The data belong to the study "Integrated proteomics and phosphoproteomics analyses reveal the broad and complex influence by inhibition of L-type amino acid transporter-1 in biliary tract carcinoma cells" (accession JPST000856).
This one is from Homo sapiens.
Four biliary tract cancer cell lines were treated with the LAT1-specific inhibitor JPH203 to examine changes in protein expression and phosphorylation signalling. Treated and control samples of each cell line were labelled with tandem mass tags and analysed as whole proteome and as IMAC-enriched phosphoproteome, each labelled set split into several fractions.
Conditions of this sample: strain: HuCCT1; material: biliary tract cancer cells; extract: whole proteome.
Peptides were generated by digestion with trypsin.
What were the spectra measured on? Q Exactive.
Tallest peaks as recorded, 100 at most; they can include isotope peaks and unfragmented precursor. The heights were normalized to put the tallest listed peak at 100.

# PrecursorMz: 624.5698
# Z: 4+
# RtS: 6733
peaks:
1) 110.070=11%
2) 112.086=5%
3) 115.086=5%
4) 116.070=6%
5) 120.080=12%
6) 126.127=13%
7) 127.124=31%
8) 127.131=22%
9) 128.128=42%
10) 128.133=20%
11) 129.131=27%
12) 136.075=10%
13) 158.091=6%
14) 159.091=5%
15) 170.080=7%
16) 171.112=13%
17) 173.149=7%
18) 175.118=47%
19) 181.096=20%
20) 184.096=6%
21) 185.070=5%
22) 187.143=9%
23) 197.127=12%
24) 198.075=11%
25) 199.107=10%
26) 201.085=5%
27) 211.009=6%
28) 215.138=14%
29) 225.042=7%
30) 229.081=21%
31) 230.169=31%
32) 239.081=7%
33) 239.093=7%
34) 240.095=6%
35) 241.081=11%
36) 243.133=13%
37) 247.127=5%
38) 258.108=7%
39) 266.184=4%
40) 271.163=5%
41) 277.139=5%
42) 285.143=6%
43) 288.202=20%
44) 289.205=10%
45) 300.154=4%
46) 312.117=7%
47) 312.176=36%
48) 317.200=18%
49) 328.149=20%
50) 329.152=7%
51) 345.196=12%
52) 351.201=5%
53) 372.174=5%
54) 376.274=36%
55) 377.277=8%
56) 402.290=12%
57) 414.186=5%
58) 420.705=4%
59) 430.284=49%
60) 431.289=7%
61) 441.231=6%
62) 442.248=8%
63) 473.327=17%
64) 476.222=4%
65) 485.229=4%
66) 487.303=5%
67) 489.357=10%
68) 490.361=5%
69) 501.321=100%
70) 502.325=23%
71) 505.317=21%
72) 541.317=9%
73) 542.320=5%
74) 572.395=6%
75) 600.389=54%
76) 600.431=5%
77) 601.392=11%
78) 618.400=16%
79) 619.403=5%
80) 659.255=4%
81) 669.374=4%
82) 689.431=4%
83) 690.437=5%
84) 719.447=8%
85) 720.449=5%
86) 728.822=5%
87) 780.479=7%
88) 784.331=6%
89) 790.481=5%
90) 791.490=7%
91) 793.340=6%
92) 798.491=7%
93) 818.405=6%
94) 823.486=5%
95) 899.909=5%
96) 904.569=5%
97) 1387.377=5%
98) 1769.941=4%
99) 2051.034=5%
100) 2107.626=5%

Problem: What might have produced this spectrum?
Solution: [TMT6plex]-SLAVPTIEELEDEEERNHR
Estimated probability: 99%

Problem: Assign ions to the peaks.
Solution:
110.07  imm. H
112.09  imm. R-NH3
126.13  reporter ion
127.12  reporter ion
127.13  reporter ion
128.13  reporter ion
128.13  reporter ion
129.13  reporter ion
158.09  y1-NH3
175.12  y1
230.17  whole tag
312.18  y2
317.20  b1
372.17  int(IEE)
402.29  a2
420.71  y6(2+)
430.28  b2
431.29  b2 isotope
441.23  int(PTIE)
473.33  a3
476.22  y7-H2O(2+)
485.23  y7(2+)
501.32  b3
502.33  b3 isotope
572.40  a4
600.39  b4
601.39  b4 isotope
780.48  b6-H2O
784.33  y12-NH3(2+)
798.49  b6
899.91  y14(2+)

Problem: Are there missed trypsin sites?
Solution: 1; cleavage was missed after R16.